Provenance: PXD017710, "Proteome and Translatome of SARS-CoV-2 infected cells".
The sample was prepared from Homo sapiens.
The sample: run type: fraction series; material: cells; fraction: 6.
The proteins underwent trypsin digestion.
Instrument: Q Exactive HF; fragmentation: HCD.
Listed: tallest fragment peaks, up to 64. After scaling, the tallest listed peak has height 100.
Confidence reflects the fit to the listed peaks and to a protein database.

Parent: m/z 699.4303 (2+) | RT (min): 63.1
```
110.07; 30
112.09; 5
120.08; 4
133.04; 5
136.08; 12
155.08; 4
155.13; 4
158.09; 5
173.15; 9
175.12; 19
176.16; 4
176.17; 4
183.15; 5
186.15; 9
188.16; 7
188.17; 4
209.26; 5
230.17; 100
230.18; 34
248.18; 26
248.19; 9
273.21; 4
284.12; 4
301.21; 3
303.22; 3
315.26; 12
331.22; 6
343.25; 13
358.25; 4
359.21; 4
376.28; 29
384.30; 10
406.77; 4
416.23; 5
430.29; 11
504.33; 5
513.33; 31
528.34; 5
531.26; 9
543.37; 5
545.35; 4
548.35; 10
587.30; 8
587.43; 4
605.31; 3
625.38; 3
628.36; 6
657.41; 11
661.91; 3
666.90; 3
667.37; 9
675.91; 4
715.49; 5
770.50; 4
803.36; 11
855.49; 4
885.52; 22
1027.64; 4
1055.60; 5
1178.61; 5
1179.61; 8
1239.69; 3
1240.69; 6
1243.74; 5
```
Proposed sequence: (tmt)-LSLNLDHK(tmt) - 0.99
Elemental formula: C57[13C]8H110N14[15N]2O17
Calculated monoisotopic mass: 1396.8444 Da
Precursor mass error: +1.2 ppm
Matched intensity: 46%
Bonds covered: 7 of 7
Protein: Multifunctional procollagen lysine hydroxylase and glycosyltransferase LH3 (PLOD3, O60568)
Residues: 208-215
Species: Homo sapiens
Measured neutral mass: 1396.846 Da
Ions assigned:
  110.07 H immonium
  230.17 intact tag
  315.26 a1
  343.25 b1
  376.28 y1
  430.29 b2
  513.33 y2
  543.37 b3
  628.36 y3
  657.41 b4
  770.50 b5
  855.49 y5
  885.52 b6
  1055.60 y7